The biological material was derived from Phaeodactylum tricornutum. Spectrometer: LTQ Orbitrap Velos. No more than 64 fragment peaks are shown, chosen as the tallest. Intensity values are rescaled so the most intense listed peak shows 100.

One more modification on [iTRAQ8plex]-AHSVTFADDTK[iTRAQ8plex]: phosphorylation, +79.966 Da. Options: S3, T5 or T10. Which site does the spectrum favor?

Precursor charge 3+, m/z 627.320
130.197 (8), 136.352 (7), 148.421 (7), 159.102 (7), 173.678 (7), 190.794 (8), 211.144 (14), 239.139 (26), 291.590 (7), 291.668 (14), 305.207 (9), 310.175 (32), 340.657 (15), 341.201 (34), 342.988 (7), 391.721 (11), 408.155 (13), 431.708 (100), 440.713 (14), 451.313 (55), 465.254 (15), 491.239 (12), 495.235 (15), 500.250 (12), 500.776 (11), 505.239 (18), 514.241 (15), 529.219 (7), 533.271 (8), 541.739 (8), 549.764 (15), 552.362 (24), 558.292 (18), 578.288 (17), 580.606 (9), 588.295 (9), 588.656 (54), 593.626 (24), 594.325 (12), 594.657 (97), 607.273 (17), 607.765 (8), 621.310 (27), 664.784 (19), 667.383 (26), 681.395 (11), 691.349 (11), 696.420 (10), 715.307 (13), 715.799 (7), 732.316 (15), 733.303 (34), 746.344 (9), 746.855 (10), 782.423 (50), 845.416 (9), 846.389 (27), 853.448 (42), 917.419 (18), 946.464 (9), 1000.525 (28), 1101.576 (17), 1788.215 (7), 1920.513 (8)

[iTRAQ8plex]-AHS[Phospho]VTFADDTK[iTRAQ8plex], with S3 as the site. b3++ at 340.657 and y7 at 1101.576 can be matched with the modification on S3, but not with it on T5. On the basis of y2 at 552.362, y3 at 667.383 and y5 at 853.448, the site that fits is S3, not T10.

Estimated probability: 0.99
Identified fragments: b3-H3PO4++ (291.67) | intact tag (305.21) | b3++ (340.66) | b4-H3PO4++ (341.20) | y4++ (391.72) | b5-H2O++ (431.71) | b5++ (440.71) | y1 (451.31) | b6-H3PO4++ (465.25) | y6++ (500.78) | b6-H2O++ (505.24) | b6++ (514.24) | b7++ (549.76) | y2 (552.36) | b8-H3PO4++ (558.29) | parent-H3PO4+++ (594.66) | b8++ (607.27) | b8++ 13C (607.77) | parent-H2O+++ (621.31) | b9++ (664.78) | y3 (667.38) | b4-H3PO4 (681.40) | b10++ (715.31) | b10++ 13C (715.80) | y4 (782.42) | y5 (853.45) | y6 (1000.53) | y7 (1101.58)